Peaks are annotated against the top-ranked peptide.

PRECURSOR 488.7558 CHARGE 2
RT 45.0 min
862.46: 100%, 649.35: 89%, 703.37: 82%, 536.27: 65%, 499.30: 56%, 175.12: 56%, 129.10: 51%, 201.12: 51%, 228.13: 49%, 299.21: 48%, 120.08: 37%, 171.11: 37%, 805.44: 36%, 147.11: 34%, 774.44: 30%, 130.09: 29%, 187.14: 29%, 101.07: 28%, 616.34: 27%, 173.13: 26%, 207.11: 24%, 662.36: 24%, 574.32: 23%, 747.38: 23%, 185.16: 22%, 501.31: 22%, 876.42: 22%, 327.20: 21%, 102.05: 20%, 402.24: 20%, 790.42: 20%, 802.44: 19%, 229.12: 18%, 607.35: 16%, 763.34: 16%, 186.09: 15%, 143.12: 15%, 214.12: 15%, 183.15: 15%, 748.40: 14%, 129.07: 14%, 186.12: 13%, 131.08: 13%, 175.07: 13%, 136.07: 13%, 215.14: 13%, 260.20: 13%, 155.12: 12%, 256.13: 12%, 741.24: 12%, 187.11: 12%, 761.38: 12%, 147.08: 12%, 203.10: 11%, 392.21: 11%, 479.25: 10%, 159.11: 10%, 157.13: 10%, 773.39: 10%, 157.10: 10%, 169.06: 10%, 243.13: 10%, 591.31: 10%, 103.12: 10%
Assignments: 147.08 -> a2; 175.07 -> b2; 175.12 -> y1; 256.13 -> b3-H2O; 402.24 -> y3; 501.31 -> y4; 616.34 -> y5; 703.37 -> y6; 802.44 -> y7
Possible peptides:
1. SSVSDVINR, firm
PTMs: none; Calculated monoisotopic mass: 975.4985 Da; Precursor error: -1.5 ppm; Intensity explained: 16%; Bonds covered: 6 of 8; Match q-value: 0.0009; Source protein: ATP-dependent 6-phosphofructokinase (pfkA, Q9KNP2); Residues: 56-64; Taxon: Vibrio cholerae; Order taken from the database: I7-N8

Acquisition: Derived from Vibrio cholerae O1 biovar El Tor str. N16961. Sample details: material: cell lysate immunoprecipitate; genotype: wild type with empty vector control; treatment: anti-FLAG pull-down; medium: LB; time: mid-log phase. The protease here was trypsin. The mass spectrometer used was Q Exactive Plus, with HCD as the fragmentation method.